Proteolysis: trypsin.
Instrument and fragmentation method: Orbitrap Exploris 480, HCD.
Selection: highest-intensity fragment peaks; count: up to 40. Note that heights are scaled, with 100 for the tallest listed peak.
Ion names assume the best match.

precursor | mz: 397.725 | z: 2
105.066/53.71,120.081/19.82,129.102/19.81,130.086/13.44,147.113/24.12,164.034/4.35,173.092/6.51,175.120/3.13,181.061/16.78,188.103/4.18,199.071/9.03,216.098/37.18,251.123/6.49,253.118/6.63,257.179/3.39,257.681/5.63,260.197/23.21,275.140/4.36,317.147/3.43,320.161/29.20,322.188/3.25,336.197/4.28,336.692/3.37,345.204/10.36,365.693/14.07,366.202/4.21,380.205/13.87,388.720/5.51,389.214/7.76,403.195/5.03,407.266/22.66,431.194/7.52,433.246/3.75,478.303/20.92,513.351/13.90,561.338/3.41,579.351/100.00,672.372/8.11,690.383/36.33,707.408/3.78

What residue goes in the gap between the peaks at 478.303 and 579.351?
The step is 101.048; threonine (T) has residue mass 101.048 and matches it.

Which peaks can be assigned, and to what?
147.11 → y1 +K
260.20 → y2 +L
407.27 → y3 +F
478.30 → y4 +A
579.35 → y5 +T
707.41 → y6 +Q
216.10 → b2 +SQ
317.15 → b3 +T
129.10 → y1-H2O
130.09 → y1-NH3
561.34 → y5-H2O
690.38 → y6-NH3
345.20 → y6-H2O++
199.07 → b2-NH3
188.10 → a2
388.72 → prec-H2O++
389.21 → prec-NH3++
173.09 → internal TA
320.16 → internal TAF
433.25 → internal TAFL
120.08 → Imm-F

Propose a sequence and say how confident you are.
SQTAFLK
Assignment confidence: 0.99

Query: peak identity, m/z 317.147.
The peak at m/z 317.147 is the ion b3, which here means the first 3 residues (SQT), charge 1+.

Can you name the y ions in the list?
y1, y2, y3, y4, y5 and y6.

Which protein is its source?
Valine--tRNA ligase (valS, Q6LZP0, Methanococcus maripaludis), residues 150 to 156.

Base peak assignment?
Peak m/z 579.351 -> y5: the last 5 residues (TAFLK), charge 1+.